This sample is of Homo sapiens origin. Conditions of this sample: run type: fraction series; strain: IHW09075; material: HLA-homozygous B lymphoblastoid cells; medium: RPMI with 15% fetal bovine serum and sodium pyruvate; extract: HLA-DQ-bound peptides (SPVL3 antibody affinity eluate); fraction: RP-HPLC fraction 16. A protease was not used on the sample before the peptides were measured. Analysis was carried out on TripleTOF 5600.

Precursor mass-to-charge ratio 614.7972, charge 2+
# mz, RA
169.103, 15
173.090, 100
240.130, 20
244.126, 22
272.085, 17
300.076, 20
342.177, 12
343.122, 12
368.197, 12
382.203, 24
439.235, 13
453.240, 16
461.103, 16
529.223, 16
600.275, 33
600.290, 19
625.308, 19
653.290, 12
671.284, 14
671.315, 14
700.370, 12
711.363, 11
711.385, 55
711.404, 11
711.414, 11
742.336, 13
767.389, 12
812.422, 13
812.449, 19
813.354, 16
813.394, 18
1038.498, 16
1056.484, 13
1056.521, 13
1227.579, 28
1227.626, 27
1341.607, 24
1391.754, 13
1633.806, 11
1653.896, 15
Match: SSDPAAAAAATAAPG (99%)
Bond coverage: 7 of 14; Measured neutral mass: 1227.580 Da; Residues the ladder does not order: S1-A6, T11-A12, P14-G15
Marked peaks:
m/z 173.090: y2
m/z 600.275: b7
m/z 382.203: int(PAAAA)
m/z 244.126: y3
m/z 240.130: int(PAA)
m/z 272.085: b3-H2O
m/z 529.223: b6
m/z 813.354: b10
m/z 1038.498: b13-H2O
m/z 453.240: int(PAAAAA)
m/z 671.284: b8
m/z 742.336: b9
m/z 1056.484: b13
m/z 700.370: y9
m/z 653.290: b8-H2O